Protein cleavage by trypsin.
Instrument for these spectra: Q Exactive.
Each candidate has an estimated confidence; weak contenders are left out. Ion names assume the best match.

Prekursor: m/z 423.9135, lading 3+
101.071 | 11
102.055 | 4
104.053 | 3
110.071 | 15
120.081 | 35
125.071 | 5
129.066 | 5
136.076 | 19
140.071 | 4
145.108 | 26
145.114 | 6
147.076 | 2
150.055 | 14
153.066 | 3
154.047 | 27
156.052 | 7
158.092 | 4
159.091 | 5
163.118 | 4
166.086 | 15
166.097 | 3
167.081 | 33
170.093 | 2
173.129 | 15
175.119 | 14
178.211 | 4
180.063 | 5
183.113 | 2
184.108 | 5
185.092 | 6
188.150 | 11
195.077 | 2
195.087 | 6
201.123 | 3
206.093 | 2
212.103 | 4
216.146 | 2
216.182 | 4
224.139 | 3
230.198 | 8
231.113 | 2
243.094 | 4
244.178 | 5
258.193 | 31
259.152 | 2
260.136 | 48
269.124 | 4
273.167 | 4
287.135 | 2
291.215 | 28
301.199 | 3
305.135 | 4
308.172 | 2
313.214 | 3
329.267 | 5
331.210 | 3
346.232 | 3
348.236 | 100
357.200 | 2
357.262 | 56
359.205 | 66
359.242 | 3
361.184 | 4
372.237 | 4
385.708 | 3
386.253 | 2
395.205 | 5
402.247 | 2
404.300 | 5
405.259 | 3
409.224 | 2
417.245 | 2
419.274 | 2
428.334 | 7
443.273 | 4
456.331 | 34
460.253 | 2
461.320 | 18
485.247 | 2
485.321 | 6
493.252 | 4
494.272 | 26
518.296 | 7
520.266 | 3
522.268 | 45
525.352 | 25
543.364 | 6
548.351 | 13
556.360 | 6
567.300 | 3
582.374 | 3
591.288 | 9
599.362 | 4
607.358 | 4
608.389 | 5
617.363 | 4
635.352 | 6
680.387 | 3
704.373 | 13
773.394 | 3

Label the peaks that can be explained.
y1 (291.22), y2 (348.24), y3 (461.32), y4 (548.35), b1 (244.18), b2 (359.21), b3 (522.27), b4 (635.35), b5-H2O (704.37), a1 (216.18), a2 (331.21), a3 (494.27), a4 (607.36), imm. Y (136.08), whole tag (145.11)

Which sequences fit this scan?
[iTRAQ4plex]-VDYLSSLGK[iTRAQ4plex]
Reliability: very strong
Competing matches: none close

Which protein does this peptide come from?
Flotillin-2 (Flot2, Q60634), residues 161 to 169.

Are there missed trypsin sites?
No site was missed.

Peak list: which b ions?
b1, b2, b3 and b4.

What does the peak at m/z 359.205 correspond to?
m/z 359.205, ion b2, the first 2 residues (VD), charge 1+.